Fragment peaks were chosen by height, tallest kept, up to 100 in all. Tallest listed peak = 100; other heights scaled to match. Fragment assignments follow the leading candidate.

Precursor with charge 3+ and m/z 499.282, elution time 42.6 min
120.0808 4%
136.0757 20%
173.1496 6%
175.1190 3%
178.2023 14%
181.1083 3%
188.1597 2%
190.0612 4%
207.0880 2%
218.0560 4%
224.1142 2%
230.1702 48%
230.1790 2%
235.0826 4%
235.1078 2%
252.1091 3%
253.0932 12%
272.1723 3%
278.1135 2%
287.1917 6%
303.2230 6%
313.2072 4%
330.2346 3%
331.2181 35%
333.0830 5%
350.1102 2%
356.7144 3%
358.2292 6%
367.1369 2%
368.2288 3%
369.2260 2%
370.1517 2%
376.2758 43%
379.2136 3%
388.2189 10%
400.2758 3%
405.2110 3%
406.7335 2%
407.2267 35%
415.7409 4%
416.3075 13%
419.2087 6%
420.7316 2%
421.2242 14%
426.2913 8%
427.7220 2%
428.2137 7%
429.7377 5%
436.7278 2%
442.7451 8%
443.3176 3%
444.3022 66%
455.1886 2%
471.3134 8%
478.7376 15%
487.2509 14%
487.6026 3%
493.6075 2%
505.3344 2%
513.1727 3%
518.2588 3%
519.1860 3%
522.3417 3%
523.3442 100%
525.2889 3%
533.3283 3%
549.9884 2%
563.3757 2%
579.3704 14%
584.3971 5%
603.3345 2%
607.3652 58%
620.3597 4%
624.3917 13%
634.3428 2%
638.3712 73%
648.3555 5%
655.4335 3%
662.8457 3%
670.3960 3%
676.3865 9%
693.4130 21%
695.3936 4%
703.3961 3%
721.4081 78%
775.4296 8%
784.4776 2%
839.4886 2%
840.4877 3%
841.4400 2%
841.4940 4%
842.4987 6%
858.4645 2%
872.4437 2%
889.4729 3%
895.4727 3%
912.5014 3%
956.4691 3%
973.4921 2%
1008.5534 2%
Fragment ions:
376.2758  y1 +K[TMT6plex]
523.3442  y2 +F
638.3712  y3 +D
775.4296  y4 +H
388.2189  y4++
889.4729  y5 +N
331.2181  b1 +[TMT6plex]-T
444.3022  b2 +I
607.3652  b3 +Y
721.4081  b4 +N
858.4645  b5 +H
429.7377  b5++
973.4921  b6 +D
487.2509  b6++
505.3344  y2-H2O
620.3597  y3-H2O
379.2136  y4-H2O++
872.4437  y5-NH3
436.7278  y5-NH3++
518.2588  y6-NH3++
426.2913  b2-H2O
703.3961  b4-H2O
841.4400  b5-NH3
420.7316  b5-H2O++
421.2242  b5-NH3++
956.4691  b6-NH3
478.7376  b6-NH3++
303.2230  a1
416.3075  a2
579.3704  a3
693.4130  a4
493.6075  p-NH3+++
224.1142  internal NH-CO
252.1091  internal NH
253.0932  internal HD
278.1135  internal YN
367.1369  internal NHD
120.0808  imm(F)
136.0757  imm(Y)
230.1702  intact tag
Putative IDs: {"[TMT6plex]-TIYNHDFK[TMT6plex]": "99%"}
Mods: a TMT 6/10/11-plex tag on the N-terminus and a TMT 6/10/11-plex tag on K8 | Intensity explained: 73% | Bonds covered: 7 of 7 | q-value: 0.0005 | From protein: Putative helicase MOV-10 (Mov10, P23249) | Position in protein: 37-44 | Species: Mus musculus | Precursor neutral mass: 1494.824 Da | Order not fixed by the main ion series: none

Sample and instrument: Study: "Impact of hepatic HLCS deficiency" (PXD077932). The sample material stems from Mus musculus. The sample: run type: fraction series; material: liver; genotype: Hlcs floxed; time: 24 h fasted; tmt mix: eGFP-injected control and iCre-injected Hlcs liver knockout; fraction: 6. The digesting enzyme was trypsin. Note that the data were acquired on Orbitrap Fusion Lumos with HCD fragmentation.